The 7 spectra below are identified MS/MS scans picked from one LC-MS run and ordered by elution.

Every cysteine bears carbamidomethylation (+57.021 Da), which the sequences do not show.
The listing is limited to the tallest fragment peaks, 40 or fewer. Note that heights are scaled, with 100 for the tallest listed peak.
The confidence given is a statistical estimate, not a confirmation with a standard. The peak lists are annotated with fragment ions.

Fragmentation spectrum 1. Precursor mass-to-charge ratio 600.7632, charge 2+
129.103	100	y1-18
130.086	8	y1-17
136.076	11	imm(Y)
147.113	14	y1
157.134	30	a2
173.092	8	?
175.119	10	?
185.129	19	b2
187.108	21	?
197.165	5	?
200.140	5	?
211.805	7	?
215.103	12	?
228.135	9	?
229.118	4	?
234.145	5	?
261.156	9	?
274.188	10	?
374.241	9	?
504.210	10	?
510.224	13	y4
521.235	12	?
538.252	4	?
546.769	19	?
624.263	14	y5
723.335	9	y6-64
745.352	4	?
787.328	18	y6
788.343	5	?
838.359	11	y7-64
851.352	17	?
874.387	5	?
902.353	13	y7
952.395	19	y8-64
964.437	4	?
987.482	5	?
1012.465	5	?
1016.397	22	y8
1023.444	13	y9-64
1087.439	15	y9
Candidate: IANDYNSM[+15.9949]EK 99%
Chemical formula: C49H77N13O20S
Intensity explained: 62%
Bonds covered: 7 of 9
Protein match: Vitamin B12-dependent ribonucleotide reductase (CD630_12610, Q18BC3)
Measured neutral mass: 1199.512 Da

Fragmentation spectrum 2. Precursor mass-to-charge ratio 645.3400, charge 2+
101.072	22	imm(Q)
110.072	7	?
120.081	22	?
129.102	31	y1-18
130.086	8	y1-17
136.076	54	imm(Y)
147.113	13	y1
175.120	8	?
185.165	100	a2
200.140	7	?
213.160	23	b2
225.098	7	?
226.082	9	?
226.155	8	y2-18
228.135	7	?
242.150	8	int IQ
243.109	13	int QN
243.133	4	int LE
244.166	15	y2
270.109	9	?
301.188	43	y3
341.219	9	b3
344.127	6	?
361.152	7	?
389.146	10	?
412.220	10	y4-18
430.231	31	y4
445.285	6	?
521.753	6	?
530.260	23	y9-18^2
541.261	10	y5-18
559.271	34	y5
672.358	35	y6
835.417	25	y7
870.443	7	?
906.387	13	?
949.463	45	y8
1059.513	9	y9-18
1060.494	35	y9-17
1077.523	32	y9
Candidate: VIQNYLEEGPK 99%
Chemical formula: C58H92N14O19
Intensity explained: 83%
Bonds covered: 9 of 10
Protein match: GTPase Era (era, Q182C3)
Measured neutral mass: 1288.665 Da

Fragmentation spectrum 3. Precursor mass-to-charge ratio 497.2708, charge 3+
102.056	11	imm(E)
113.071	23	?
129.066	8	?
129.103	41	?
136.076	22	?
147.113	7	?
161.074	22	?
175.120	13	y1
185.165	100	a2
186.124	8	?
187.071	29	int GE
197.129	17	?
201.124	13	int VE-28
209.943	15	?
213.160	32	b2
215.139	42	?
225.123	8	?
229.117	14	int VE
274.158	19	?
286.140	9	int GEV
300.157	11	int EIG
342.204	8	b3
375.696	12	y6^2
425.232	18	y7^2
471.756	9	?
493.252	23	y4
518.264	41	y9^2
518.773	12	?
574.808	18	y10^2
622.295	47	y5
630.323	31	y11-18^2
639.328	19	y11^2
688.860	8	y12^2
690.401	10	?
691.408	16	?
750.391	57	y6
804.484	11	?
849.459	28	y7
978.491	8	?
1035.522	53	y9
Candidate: LVEIGEVKENGFR 99%
Chemical formula: C66H108N18O21
Intensity explained: 66%
Bonds covered: 9 of 12
Protein match: Pyruvate carboxylase (pycA, Q18CA4)
Measured neutral mass: 1488.791 Da

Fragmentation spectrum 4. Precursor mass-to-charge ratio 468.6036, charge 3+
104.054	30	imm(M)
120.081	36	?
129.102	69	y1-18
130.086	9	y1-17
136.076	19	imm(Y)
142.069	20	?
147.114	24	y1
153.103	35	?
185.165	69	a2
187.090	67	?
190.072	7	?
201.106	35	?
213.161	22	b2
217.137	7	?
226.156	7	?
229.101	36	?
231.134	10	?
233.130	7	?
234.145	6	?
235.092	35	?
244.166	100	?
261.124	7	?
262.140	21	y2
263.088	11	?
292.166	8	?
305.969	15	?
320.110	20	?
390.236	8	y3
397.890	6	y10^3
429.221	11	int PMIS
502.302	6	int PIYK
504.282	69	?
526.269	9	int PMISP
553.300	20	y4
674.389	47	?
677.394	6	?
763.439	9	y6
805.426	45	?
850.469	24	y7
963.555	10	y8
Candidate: IVPMISPIYKDK 99%
Chemical formula: C66H110N14O17S
Intensity explained: 37%
Bonds covered: 8 of 11
Protein match: Elongation factor G (EF-G) (fusA1, Q18CA6)
Measured neutral mass: 1402.789 Da

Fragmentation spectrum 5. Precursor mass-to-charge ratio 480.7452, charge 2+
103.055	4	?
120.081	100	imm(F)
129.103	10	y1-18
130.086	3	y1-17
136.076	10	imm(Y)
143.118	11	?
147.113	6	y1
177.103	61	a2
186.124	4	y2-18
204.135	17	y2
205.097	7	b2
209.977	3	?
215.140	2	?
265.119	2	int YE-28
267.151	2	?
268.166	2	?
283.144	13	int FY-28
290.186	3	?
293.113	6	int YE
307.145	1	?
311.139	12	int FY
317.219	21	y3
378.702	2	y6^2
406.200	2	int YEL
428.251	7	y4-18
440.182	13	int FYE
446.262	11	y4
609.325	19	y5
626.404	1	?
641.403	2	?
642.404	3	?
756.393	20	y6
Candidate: GFFYELGK 99%
Chemical formula: C48H65N9O12
Intensity explained: 91%
Bonds covered: 6 of 7
Protein match: Indolepyruvate oxidoreductase subunit IorA (iorA, Q181W5)
Measured neutral mass: 959.476 Da

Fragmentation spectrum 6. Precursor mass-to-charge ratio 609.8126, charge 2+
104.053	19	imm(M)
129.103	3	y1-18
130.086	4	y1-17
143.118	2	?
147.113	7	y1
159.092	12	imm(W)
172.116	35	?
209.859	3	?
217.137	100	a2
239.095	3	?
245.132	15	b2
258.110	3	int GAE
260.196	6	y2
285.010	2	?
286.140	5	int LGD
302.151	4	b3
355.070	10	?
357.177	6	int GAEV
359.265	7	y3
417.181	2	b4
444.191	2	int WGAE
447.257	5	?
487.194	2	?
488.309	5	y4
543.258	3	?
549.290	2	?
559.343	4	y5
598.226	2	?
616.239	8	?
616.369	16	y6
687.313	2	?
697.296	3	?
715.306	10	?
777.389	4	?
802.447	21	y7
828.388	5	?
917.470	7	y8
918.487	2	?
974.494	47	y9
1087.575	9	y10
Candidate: MLGDWGAEVIK 99%
Chemical formula: C55H87N13O16S
Intensity explained: 75%
Bonds covered: 10 of 10
Protein match: (R)-2-hydroxy-4-methylpentanoate CoA-transferase (hadA, Q5U921)
Measured neutral mass: 1217.611 Da

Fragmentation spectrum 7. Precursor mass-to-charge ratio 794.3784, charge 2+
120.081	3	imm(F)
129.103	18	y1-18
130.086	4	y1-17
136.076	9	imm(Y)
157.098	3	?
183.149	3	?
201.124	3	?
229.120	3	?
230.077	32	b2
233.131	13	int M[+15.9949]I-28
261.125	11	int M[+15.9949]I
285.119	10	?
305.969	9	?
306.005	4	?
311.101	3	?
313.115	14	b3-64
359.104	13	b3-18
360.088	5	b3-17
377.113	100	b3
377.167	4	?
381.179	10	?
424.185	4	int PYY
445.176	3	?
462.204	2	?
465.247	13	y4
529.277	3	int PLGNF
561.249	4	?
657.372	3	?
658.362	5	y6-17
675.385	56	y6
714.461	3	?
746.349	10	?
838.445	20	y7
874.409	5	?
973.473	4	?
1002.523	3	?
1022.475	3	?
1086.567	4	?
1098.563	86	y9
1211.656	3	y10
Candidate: DNM[+15.9949]IPYYPLGNFK 99%
Chemical formula: C74H106N16O21S
Intensity explained: 81%
Bonds covered: 6 of 12
Protein match: Ferredoxin/flavodoxin oxidoreductase,beta subunit (CD630_01170, Q18CK7)
Measured neutral mass: 1586.742 Da

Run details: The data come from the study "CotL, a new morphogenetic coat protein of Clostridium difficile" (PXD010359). Organism: Clostridioides difficile 630. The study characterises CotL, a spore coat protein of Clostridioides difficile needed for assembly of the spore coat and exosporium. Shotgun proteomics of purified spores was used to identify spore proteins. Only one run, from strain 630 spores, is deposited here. Experimental condition: strain: 630; material: spores; extract: total spore proteins, urea 8 M. Proteolysis was carried out with trypsin. Instrument: Q Exactive HF (fragmentation by HCD).